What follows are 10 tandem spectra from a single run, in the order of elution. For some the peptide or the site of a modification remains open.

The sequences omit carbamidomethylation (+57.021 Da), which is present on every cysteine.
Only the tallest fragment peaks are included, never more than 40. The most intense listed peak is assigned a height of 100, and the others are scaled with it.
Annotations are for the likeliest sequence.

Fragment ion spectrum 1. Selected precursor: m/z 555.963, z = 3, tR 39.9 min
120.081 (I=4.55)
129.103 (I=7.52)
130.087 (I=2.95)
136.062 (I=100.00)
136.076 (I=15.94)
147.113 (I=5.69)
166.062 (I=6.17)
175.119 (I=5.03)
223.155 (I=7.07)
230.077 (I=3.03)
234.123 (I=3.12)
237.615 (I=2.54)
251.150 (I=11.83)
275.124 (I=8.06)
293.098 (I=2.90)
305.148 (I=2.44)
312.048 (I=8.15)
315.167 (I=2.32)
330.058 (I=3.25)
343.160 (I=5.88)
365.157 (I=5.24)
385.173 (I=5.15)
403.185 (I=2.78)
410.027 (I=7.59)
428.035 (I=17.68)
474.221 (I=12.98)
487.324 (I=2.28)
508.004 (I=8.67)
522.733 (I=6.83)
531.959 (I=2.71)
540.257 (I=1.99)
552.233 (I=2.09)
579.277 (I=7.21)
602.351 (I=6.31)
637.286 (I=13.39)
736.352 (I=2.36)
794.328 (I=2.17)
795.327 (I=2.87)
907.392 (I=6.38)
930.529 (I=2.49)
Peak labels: 147.113 = y1 +K | 487.324 = y4 +NLI | 602.351 = y5 +N[Deamidated] | 930.529 = y8 +TNL | 275.124 = b2 +HH | 403.185 = b3 +Q | 474.221 = b4 +A | 237.615 = b4^2 | 637.286 = b5 +Y | 736.352 = b6 +V | 129.103 = y1-18 | 130.087 = y1-17 | 385.173 = b3-18 | 315.167 = int(VTN) | 343.160 = int(NLN[Deamidated]) | 136.076 = imm(Y)
Matches:
1) HHQAYVTNLN[Deamidated]NLIK, 90%
2) HHQAYVTNLNN[Deamidated]LIK, 5%
The fragments leave the site open.
Elemental formula: C74H116N22O22 | Matched intensity: 30% | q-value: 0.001 | Precursor neutral mass: 1664.867 Da

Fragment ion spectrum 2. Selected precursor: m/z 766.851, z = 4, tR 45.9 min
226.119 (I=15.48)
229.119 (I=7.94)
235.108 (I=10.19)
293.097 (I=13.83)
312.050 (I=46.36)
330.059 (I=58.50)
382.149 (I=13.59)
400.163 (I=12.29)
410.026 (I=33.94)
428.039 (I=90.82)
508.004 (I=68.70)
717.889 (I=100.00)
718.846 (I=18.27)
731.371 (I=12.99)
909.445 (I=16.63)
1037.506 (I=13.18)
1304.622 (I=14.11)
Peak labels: 731.371 = y8 | 400.163 = b3 +DFH | 909.445 = b7 | 1037.506 = b8 +Q | 718.846 = b12^2 | 1304.622 = b11-17 | 235.108 = a2
Matches:
1) DFHQRPQQGINDYFWM[Oxidation]NHDGQGAGVK via the M+3 peak, 55%
2) something unlisted, 45%
Precursor neutral mass: 3063.375 Da (M+3 peak)

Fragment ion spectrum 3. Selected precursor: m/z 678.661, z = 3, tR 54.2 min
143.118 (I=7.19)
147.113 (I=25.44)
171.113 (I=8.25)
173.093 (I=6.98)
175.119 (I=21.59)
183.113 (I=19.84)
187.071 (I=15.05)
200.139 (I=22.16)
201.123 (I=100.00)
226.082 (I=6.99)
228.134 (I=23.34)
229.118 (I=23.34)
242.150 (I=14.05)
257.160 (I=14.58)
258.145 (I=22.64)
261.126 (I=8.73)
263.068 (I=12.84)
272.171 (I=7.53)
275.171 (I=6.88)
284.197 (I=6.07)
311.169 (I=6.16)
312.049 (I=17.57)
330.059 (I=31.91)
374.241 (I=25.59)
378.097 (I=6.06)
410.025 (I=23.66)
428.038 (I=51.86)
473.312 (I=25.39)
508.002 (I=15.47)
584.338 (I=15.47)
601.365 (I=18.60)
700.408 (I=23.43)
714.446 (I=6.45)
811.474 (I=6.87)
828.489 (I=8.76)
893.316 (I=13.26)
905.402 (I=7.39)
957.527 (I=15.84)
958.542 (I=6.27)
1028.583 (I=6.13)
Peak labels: 147.113 = y1 +K | 275.171 = y2 +Q | 374.241 = y3 +V | 473.312 = y4 +V | 601.365 = y5 +Q | 714.446 = y6 +L | 828.489 = y7 +N | 957.527 = y8 +E | 1028.583 = y9 +A | 229.118 = b2 +DL | 893.316 = b8 | 257.160 = y2-18 | 584.338 = y5-17 | 811.474 = y7-17 | 201.123 = a2 | 258.145 = a3 | 143.118 = int(LG-28) | 171.113 = int(LG) | 187.071 = int(GE) | 200.139 = int(NL-28) | 228.134 = int(NL) | 242.150 = int(LQ) | 263.068 = int(DM[Oxidation]) | 378.097 = int(DM[Oxidation]D)
Matches:
1) DLGEDM[Oxidation]DTLAENLQVVQK, 99%
Elemental formula: C84H140N22O34S | Matched intensity: 63% | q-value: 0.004 | From protein: Soluble cytochrome b562 (cybC, A0A377WSS2) | Precursor neutral mass: 2032.961 Da

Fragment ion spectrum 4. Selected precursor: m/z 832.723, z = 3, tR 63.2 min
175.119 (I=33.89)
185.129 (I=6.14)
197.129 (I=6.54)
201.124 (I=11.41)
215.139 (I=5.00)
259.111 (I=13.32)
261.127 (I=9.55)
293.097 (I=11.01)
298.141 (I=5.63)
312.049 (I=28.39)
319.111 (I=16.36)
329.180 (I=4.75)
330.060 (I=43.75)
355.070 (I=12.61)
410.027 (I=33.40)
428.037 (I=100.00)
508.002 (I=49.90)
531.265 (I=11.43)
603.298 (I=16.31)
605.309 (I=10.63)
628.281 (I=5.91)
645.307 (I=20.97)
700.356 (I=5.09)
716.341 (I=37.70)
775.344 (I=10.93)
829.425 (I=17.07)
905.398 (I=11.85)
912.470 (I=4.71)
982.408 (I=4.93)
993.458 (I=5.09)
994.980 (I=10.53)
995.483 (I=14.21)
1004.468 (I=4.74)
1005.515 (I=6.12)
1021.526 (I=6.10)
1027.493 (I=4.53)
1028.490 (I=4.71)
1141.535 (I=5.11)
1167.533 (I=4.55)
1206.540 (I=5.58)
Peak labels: 175.119 = y1 +R | 531.265 = y4 +NQN | 645.307 = y5 +N | 716.341 = y6 +A | 829.425 = y7 +I | 775.344 = b8 | 1027.493 = y9-64 | 1141.535 = y10-64 | 1028.490 = y9-64 13C
Matches:
1) ATSSDLAEIESALNDM[Oxidation]IANNQNR via the M+3 peak, 50%
2) ATSSDLAEIESALN[Deamidated]DM[Oxidation]IANNQNR via the M+2 peak, 40%
Either deamidation, or the instrument picked a heavier isotope.
Precursor neutral mass: 2495.147 Da (M+3 peak)

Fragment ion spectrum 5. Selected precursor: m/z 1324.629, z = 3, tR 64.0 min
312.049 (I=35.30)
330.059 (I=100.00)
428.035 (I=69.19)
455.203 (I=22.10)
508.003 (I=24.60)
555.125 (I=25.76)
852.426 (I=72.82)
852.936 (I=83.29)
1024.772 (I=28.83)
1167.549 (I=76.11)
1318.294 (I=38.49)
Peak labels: 1167.549 = y9 | 852.426 = b15^2
Matches:
1) YRENRPGYPAIAISDVSHLSCVSNDFGYEYVFSR via the M+3 peak, 50%
2) YRENRPGYPAIAISDVSHLSCVSN[Deamidated]DFGYEYVFSR via the M+2 peak, 5%
3) something unlisted, 45%
Either deamidation, or the instrument picked a heavier isotope.
Precursor neutral mass: 3970.865 Da (M+3 peak)

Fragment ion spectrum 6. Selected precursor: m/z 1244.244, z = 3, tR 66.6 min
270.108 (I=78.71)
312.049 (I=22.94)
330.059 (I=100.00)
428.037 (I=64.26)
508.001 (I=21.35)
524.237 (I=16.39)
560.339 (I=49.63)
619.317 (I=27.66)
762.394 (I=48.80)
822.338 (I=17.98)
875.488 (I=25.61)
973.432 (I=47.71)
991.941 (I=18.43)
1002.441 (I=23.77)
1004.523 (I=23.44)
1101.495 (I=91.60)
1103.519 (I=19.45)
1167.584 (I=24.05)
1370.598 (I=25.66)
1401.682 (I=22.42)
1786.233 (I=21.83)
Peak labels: 560.339 = y6 | 762.394 = y8 +SD | 875.488 = y9 +L | 1004.523 = y10 +E | 1167.584 = y11 +Y | 973.432 = b9 | 1101.495 = b10 +Q | 1370.598 = b13 +PGD | 270.108 = int(PGD)
Matches:
1) VVSSNHADYQPGDWVLGYSGWQDYELSDGSGLVK via the M+2 peak, 55%
2) something unlisted, 45%
Precursor neutral mass: 3729.710 Da (M+2 peak)

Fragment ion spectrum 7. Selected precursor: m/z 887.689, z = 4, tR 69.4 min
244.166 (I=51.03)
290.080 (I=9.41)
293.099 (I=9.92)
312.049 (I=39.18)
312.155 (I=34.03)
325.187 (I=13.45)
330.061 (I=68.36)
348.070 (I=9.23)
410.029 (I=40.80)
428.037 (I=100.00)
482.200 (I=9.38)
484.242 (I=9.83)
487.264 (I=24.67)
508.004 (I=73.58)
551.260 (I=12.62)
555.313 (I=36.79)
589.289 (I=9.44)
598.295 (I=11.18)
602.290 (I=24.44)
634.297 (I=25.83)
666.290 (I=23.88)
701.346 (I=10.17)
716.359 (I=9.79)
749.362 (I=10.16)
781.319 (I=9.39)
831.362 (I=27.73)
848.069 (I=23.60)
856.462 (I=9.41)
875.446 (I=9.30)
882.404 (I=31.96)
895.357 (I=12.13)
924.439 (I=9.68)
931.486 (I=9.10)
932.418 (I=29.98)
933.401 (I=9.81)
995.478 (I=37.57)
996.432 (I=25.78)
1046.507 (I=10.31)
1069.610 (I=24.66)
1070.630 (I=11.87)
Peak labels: 551.260 = y5 | 666.290 = y6 +D | 781.319 = y7 +D | 895.357 = y8 +N | 482.200 = b5 | 882.404 = b9 | 995.478 = b10 +L | 598.295 = b12^2 +VT | 856.462 = b17^2 | 487.264 = y5-64 | 602.290 = y6-64 | 831.362 = y8-64 | 749.362 = b8-18 | 589.289 = b12-18^2 | 931.486 = b19-18^2
Matches:
1) GGHTEATIDLVTLAGFKPAGVLCELTNDDGTM[Oxidation]AR via the M+1 peak, 90%
Elemental formula: C150H244N42O53S2 | Matched intensity: 27% | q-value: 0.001 | From protein: 3,4-dihydroxy-2-butanone 4-phosphate synthase (ribB, A6TE29) | Precursor neutral mass: 3546.727 Da (M+1 peak)

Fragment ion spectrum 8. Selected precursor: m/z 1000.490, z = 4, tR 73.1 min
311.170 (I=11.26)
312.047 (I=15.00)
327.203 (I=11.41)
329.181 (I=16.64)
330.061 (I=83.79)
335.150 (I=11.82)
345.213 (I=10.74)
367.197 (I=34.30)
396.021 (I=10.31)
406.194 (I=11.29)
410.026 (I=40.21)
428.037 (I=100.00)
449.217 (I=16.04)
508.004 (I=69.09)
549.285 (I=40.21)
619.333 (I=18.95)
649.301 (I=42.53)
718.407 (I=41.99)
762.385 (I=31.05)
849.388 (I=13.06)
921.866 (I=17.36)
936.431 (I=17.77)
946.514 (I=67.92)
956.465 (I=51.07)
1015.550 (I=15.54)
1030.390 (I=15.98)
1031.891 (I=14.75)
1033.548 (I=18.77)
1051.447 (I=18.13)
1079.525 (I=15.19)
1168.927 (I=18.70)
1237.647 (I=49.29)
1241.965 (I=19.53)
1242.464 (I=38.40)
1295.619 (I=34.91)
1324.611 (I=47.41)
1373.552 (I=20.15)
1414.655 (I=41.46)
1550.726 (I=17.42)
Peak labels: 449.217 = y4 | 649.301 = y6 +AE | 762.385 = y7 +I | 956.465 = y9 +GH | 1295.619 = y25^2 | 619.333 = b5 | 718.407 = b6 +V | 946.514 = b8 +LD | 1033.548 = b9 +S | 1237.647 = b11 +FG | 1015.550 = b9-18
Matches:
1) RAFIMVLDSFGIGATEDADRFGDVGADTLGHIAEACAK via the M+2 peak, 90%
Elemental formula: C173H270N48O57S2 | Matched intensity: 33% | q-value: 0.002 | Precursor neutral mass: 3997.931 Da (M+2 peak)

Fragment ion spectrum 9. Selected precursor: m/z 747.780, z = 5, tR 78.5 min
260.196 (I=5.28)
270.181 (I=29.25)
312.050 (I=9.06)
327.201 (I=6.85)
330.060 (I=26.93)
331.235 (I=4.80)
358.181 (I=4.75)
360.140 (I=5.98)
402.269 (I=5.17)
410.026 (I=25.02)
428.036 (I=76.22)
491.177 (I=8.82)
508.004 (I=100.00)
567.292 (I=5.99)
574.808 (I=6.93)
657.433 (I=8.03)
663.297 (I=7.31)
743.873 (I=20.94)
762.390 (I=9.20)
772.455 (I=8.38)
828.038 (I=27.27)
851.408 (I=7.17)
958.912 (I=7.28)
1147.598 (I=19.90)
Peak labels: 260.196 = y2 +LK | 331.235 = y3 +A | 402.269 = y4 +A | 657.433 = y7 +AAL | 772.455 = y8 +D | 1147.598 = y11 +PDY | 270.181 = b3 +AVV
Matches:
1) AVVVIDENDQVVYSQLVNEITEEPDYDAALAALK via the M+1 peak, 40%
2) AVVVIDEN[Deamidated]DQVVYSQLVNEITEEPDYDAALAALK, 5%
3) AVVVIDENDQVVYSQLVN[Deamidated]EITEEPDYDAALAALK, 5%
4) something unlisted, 50%
Either deamidation, or the instrument picked a heavier isotope.
Precursor neutral mass: 3733.864 Da (M+1 peak)

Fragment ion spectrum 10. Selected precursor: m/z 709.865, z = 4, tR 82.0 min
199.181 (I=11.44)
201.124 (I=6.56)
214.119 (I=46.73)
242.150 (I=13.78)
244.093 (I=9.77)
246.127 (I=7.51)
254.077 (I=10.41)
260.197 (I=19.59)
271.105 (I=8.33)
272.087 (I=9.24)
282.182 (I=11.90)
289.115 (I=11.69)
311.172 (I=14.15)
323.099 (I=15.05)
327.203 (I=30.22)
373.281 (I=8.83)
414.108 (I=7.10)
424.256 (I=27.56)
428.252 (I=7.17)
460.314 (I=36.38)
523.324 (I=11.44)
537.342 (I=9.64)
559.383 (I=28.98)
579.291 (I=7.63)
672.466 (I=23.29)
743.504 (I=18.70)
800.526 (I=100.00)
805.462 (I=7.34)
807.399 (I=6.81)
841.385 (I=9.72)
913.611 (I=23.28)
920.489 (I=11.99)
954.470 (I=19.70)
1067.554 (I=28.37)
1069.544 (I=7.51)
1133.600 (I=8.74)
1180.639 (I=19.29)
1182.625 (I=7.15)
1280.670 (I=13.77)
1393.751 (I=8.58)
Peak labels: 260.197 = y2 +LK | 373.281 = y3 +I | 460.314 = y4 +S | 559.383 = y5 +V | 672.466 = y6 +L | 743.504 = y7 +A | 800.526 = y8 +G | 913.611 = y9 +L | 214.119 = b2 +NV | 327.203 = b3 +L | 1133.600 = b10 | 1280.670 = b11 +F | 1393.751 = b12 +I | 201.124 = int(SI) | 242.150 = int(LGA)
Matches:
1) NVLLDLNHVDFIDS[Phospho]SCLGALVSILK via the M+1 peak, 55%
2) NVLLDLNHVDFIDSS[Phospho]CLGALVSILK via the M+1 peak, 45%
The fragments leave the site open.
Precursor neutral mass: 2835.431 Da (M+1 peak)

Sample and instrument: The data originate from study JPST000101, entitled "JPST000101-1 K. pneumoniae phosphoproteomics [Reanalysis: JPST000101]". Source organism: Klebsiella pneumoniae. Recorded for this sample: extract: phosphopeptide enrichment. Proteins were proteolysed with trypsin. The instrument was TripleTOF 5600.